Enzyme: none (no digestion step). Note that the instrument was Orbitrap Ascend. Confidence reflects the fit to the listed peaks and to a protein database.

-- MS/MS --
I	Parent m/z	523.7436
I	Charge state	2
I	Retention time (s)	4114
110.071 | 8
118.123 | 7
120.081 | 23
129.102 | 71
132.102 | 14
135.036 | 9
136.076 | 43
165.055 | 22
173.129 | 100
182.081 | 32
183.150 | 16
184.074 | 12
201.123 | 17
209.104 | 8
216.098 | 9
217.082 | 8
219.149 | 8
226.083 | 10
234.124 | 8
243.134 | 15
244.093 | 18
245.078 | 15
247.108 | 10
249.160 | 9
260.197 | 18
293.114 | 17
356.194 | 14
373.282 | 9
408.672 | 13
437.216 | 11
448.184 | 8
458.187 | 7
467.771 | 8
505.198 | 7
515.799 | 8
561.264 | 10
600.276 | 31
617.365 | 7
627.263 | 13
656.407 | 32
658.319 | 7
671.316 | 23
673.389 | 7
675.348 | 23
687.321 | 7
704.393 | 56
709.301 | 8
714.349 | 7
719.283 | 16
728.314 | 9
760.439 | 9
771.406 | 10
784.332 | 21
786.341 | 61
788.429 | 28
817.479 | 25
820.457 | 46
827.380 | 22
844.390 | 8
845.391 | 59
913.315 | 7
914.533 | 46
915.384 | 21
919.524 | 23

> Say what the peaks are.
{"132.102": "y1", "209.104": "b2", "437.216": "b4", "600.276": "b5", "671.316": "b6", "786.341": "b7", "915.384": "b8", "243.134": "y2-H2O", "110.071": "imm H", "136.076": "imm Y"}

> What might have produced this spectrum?
HALDYADEL (confidence 0.99)

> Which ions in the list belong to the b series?
b2, b4, b5, b6, b7 and b8.

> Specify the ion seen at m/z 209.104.
It is b2 at m/z 209.104: the first 2 residues (HA), charge 1+.

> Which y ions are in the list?
y1.